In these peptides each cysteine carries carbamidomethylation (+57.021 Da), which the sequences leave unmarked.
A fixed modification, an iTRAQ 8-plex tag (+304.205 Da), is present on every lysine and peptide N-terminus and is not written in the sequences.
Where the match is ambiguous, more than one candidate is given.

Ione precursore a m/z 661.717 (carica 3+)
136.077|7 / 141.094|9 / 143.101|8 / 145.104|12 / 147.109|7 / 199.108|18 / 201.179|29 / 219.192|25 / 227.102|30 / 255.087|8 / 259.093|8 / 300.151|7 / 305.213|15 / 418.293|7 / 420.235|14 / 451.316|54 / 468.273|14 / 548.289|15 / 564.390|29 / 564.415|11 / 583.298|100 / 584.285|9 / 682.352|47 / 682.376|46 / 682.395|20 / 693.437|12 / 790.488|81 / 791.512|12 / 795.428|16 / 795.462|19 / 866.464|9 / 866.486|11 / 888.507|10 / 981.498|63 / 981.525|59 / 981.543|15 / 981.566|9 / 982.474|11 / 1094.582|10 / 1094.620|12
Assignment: YDVLADIVPEIK, probability 0.99
Elemental formula: C78[13C]14H151N19[15N]2O26
Monoisotopic mass: 1982.1550 Da
Matched intensity: 56%
Neutral mass: 1982.129 Da
Annotation: 583.298 [b2] | 790.488 [y4] | 981.525 [b6] | 451.316 [y1] | 682.376 [b3] | 227.102 [internal PE] | 564.390 [y2] | 795.462 [b4] | 199.108 [internal PE-CO] | 305.213 [intact tag] | 468.273 [b1] | 693.437 [y3] | 1094.620 [b7] | 866.486 [b5] | 136.077 [immonium Y]

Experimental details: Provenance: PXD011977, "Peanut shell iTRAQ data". Origin (species): Arachis hypogaea. Recorded for this sample: run type: fraction series; material: shell; extract: high-pH reversed-phase peptide fraction; itraq channels: mixed treatment conditions. Enzyme: trypsin. Instrument for these spectra: TripleTOF 5600.